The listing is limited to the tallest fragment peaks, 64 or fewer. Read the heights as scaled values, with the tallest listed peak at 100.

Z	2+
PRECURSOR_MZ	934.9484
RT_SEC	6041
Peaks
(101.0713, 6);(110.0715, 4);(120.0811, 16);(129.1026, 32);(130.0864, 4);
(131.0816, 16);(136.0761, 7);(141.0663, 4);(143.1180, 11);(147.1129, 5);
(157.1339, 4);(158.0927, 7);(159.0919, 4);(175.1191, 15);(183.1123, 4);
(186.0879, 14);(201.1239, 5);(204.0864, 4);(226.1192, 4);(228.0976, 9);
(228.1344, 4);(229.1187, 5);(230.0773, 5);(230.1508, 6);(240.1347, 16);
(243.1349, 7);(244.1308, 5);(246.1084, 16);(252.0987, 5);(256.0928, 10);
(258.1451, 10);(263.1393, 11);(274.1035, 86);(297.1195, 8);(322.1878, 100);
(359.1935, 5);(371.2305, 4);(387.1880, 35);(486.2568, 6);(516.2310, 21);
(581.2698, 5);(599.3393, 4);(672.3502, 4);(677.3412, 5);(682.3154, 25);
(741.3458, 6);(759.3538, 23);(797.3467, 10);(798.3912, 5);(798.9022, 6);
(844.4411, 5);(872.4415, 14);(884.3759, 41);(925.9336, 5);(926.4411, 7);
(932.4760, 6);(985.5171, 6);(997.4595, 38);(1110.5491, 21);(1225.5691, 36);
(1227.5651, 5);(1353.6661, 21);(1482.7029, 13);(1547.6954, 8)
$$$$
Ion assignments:
| m/z | ion |
|---|---|
| 175.12 | y1 |
| 322.19 | y2 |
| 581.27 | y5 |
| 682.32 | y6 |
| 797.35 | y7 |
| 884.38 | y8 |
| 997.46 | y9 |
| 1110.55 | y10 |
| 1225.57 | y11 |
| 1353.67 | y12 |
| 677.34 | y12 2+ |
| 1482.70 | y13 |
| 274.10 | b2 |
| 387.19 | b3 |
| 516.23 | b4 |
| 759.35 | b6 |
| 872.44 | b7 |
| 985.52 | b8 |
| 1547.70 | b14 |
| 158.09 | y1-NH3 |
| 256.09 | b2-H2O |
| 741.35 | b6-H2O |
| 131.08 | a1 |
| 246.11 | a2 |
| 359.19 | a3 |
| 844.44 | a7 |
| 925.93 | prec-H2O 2+ |
| 926.44 | prec-NH3 2+ |
| 183.11 | int IS-H2O |
| 201.12 | int IS |
| 229.12 | int DL |
| 230.15 | int EK-CO |
| 240.13 | int EK-H2O |
| 243.13 | int LE |
| 244.13 | int KD |
| 258.15 | int EK |
| 371.23 | int LEK |
| 486.26 | int DLEK |
| 120.08 | immonium F |
Sequence: [Carbamidomethyl]-TDLEKDIISDTSGDFR
Posterior probability: 75%
Alternatives: none of these 25%
Neutral mass: 1867.882 Da

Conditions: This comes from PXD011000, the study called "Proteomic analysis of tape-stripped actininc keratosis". Taxon: Homo sapiens. Recorded for this sample: material: skin stratum corneum (tape strip); clinical group: actinic keratosis lesion. The proteins had been digested by trypsin. The instrument in this experiment was Q Exactive; ions were fragmented by HCD.